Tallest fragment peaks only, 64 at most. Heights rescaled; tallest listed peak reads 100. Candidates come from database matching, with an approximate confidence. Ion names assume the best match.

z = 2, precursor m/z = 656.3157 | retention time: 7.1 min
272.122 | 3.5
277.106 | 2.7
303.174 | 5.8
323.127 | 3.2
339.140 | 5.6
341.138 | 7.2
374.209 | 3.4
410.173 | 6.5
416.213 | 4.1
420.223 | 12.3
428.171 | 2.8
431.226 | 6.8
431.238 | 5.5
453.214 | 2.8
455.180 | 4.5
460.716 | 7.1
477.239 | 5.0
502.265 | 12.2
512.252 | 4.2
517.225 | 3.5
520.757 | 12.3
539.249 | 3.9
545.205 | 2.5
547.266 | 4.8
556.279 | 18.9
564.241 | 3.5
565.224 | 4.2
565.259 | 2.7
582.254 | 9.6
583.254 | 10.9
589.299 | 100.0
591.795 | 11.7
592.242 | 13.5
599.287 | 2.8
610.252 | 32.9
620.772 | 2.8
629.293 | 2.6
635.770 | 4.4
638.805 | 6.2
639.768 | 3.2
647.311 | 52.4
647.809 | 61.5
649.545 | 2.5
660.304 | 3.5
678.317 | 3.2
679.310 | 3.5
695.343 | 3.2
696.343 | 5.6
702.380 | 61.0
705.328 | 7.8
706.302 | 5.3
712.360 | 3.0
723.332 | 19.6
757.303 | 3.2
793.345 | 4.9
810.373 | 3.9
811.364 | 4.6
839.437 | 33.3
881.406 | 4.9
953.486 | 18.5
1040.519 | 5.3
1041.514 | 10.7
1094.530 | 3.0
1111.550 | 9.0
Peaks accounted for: 303.17 = y2 +QR, 374.21 = y3 +A, 431.24 = y4 +G, 502.27 = y5 +A, 589.30 = y6 +S, 702.38 = y7 +I, 839.44 = y8 +H, 420.22 = y8 2+, 953.49 = y9 +N, 477.24 = y9 2+, 1040.52 = y10 +S, 520.76 = y10 2+, 1111.55 = y11 +A, 556.28 = y11 2+, 591.80 = y12 2+ +A, 272.12 = b3 +EAA, 610.25 = b6 +SNH, 723.33 = b7 +I, 810.37 = b8 +S, 881.41 = b9 +A, 512.25 = y10-NH3 2+, 1094.53 = y11-NH3, 547.27 = y11-H2O 2+, 341.14 = b4-H2O, 455.18 = b5-H2O, 592.24 = b6-H2O, 705.33 = b7-H2O, 706.30 = b7-NH3, 793.35 = b8-NH3, 460.72 = b10-H2O 2+, 582.25 = a6, 695.34 = a7, 647.31 = precursor-H2O 2+, 647.81 = precursor-NH3 2+, 339.14 = internal-SNH, 410.17 = internal-ASNH
Likeliest peptide: EAASNHISAGAQR
ID confidence: 99%
Runners-up: none close
Mods: none; Mass error: -12.1 ppm; Matched intensity: 83%; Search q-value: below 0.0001; Measured neutral mass: 1310.617 Da

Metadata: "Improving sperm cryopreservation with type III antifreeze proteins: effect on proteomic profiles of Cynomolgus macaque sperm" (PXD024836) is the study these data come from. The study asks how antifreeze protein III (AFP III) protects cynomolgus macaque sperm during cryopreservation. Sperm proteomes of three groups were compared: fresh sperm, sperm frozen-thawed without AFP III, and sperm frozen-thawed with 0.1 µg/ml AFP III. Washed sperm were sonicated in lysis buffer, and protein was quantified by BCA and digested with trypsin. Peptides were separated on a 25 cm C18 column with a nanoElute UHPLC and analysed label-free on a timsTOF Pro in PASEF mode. Conditions of this sample: organism: Macaca fascicularis; material: sperm. The digest was prepared with trypsin. The mass spectrometer was timsTOF Pro.